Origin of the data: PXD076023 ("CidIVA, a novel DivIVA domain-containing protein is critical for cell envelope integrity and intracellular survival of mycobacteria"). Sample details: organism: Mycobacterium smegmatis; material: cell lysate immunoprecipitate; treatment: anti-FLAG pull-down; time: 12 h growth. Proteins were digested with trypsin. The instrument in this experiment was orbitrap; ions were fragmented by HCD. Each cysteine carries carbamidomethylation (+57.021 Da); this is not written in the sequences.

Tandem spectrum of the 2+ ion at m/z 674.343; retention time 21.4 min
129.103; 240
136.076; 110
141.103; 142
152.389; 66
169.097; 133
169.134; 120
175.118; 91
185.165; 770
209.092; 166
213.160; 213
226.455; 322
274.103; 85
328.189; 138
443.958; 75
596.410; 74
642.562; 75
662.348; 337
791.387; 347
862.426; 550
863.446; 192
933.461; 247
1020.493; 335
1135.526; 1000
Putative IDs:
1. VIDSAAESESLAR | 99%
Chemical formula: C55H94N16O23; Calculated monoisotopic mass: 1346.6678 Da; Explained intensity: 71%; Bond coverage: 7 of 12; Peptide ends: one end was not made by the enzyme
Ion assignments: 1135.526 -> y11, 185.165 -> a2, 862.426 -> y8, 791.387 -> y7, 662.348 -> y6, 1020.493 -> y10, 933.461 -> y9, 213.160 -> b2, 328.189 -> b3, 175.118 -> y1, 274.103 -> int. DSA